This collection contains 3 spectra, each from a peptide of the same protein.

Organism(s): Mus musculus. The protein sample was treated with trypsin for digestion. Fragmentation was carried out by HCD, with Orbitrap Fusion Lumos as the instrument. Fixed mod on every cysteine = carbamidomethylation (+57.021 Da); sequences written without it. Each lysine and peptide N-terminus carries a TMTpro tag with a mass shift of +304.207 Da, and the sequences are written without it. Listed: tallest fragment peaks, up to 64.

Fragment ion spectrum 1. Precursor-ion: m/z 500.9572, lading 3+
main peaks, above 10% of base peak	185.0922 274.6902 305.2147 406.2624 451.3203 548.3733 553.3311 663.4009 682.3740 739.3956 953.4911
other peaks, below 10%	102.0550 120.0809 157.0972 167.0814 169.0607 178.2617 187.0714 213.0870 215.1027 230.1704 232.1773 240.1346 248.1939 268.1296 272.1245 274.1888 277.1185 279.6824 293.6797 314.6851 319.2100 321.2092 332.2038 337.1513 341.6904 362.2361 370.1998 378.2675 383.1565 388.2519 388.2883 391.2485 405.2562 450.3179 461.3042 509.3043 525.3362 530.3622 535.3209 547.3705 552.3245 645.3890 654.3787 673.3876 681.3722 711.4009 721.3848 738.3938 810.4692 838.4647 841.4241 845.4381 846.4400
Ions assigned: 451.3203: y1 +K | 548.3733: y2 +P | 274.6902: y2++ | 663.4009: y3 +D | 332.2038: y3++ | 406.2624: b1 +T | 553.3311: b2 +F | 682.3740: b3 +E | 739.3956: b4 +G | 838.4647: b5 +V | 953.4911: b6 +D | 530.3622: y2-H2O | 645.3890: y3-H2O | 535.3209: b2-H2O | 721.3848: b4-H2O | 378.2675: a1 | 525.3362: a2 | 654.3787: a3 | 711.4009: a4 | 810.4692: a5 | 157.0972: int. GV | 169.0607: int. EG-H2O | 185.0922: int. DP-CO | 187.0714: int. EG | 213.0870: int. DP | 215.1027: int. VD | 272.1245: int. GVD | 277.1185: int. FE | 102.0550: imm E | 120.0809: imm F | 305.2147: tag ion
Putative IDs: {"TFEGVDPK": "99%"}

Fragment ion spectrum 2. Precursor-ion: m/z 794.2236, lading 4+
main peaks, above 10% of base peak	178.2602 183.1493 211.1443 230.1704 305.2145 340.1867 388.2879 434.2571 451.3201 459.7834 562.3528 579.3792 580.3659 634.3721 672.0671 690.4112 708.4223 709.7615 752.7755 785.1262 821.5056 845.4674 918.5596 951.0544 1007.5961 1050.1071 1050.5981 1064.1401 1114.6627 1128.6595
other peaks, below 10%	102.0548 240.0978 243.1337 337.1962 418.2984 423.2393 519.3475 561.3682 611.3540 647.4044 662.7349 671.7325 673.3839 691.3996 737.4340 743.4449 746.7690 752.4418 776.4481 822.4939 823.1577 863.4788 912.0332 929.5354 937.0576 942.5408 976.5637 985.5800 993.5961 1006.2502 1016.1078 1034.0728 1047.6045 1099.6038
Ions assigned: 451.3201: y1 +K | 579.3792: y2 +Q | 708.4223: y3 +E | 821.5056: y4 +I | 918.5596: y5 +P | 459.7834: y5++ | 1047.6045: y6 +E | 434.2571: b1 +E | 611.3540: b5++ | 951.0544: b11++ | 634.3721: b11+++ | 1007.5961: b12++ +L | 672.0671: b12+++ | 1064.1401: b13++ +L | 709.7615: b13+++ | 1128.6595: b14++ +E | 752.7755: b14+++ | 785.1262: b15+++ +P | 561.3682: y2-H2O | 562.3528: y2-NH3 | 690.4112: y3-H2O | 691.3996: y3-NH3 | 912.0332: y13-NH3++ | 737.4340: b7-NH3++ | 942.5408: b11-NH3++ | 183.1493: int. PI-CO | 211.1443: int. PI | 243.1337: int. EI | 340.1867: int. LEP | 102.0548: imm E | 305.2145: tag ion
Putative IDs: {"EPEKEIRPALELLEPIEQK": "99%"}

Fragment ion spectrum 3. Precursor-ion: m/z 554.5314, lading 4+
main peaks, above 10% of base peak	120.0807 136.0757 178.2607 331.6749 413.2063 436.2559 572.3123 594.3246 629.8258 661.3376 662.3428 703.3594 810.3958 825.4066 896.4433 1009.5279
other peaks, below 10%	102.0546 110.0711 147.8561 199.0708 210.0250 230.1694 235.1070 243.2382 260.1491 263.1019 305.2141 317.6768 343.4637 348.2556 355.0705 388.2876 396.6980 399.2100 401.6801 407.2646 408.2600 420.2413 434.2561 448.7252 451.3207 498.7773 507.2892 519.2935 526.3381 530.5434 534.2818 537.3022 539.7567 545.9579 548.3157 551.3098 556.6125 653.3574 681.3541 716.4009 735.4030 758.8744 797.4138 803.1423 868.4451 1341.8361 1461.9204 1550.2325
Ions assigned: 434.2561: y4++ | 498.7773: y5++ +E | 572.3123: y6++ +F | 629.8258: y7++ +D | 703.3594: y8++ +F | 436.2559: b1 +M | 537.3022: b2 +T | 594.3246: b3 +G | 681.3541: b4 +S | 810.3958: b5 +E | 758.8744: y9-H2O++ | 519.2935: b2-H2O | 408.2600: a1 | 653.3574: a4 | 102.0546: imm E | 120.0807: imm F | 305.2141: tag ion
Putative IDs: {"MTGSEFDFEEMKR": "99%"}

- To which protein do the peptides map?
  Rab GDP dissociation inhibitor beta (Gdi2, Q61598).

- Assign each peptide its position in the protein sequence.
  TFEGVDPK (157-164), EPEKEIRPALELLEPIEQK (361-379), MTGSEFDFEEMKR (424-436).

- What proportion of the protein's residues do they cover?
  Coverage = 40/445 residues = 9%.